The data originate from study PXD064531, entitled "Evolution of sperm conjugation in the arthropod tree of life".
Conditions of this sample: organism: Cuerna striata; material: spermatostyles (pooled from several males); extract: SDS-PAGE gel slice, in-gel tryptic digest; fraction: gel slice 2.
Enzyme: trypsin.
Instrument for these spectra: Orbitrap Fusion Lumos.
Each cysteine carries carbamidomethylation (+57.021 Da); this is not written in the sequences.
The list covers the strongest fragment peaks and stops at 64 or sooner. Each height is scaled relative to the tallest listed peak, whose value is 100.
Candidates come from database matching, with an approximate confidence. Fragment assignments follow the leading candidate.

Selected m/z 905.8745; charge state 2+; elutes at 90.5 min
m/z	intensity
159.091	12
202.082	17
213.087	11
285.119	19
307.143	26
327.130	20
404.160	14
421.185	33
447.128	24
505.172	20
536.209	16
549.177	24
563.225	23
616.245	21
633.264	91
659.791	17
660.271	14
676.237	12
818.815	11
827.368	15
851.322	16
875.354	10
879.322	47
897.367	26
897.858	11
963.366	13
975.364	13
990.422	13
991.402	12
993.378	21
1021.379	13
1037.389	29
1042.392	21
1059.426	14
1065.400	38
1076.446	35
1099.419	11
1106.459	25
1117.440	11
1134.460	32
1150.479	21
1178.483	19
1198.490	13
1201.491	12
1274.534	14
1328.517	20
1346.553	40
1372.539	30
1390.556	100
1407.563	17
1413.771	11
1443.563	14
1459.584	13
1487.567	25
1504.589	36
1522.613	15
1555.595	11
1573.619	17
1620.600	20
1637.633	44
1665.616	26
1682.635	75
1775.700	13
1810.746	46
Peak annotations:
159.09 → immonium W
202.08 → b2+
213.09 → int PD
285.12 → b3-H2O+
307.14 → y2+
327.13 → int PDN
404.16 → y3-NH3+
421.19 → y3+
536.21 → y4+
616.25 → y5-NH3+
633.26 → y5+
851.32 → a7+
879.32 → b7+
897.37 → p-NH3++
1065.40 → b8+
1099.42 → y8+
1150.48 → a9+
1178.48 → b9+
1198.49 → y9+
1328.52 → y10-NH3+
1372.54 → b11-H2O+
1390.56 → b11+
1487.57 → b12-NH3+
1504.59 → b12+
1810.75 → p+
Match: NSTYFVEWIPDNCK + a calcium ion in place of two protons (+37.947 Da) (site open) (90%)
From protein: Tubulin beta chain (g.28965, A0A1B6FQ04); Protein positions: 337-350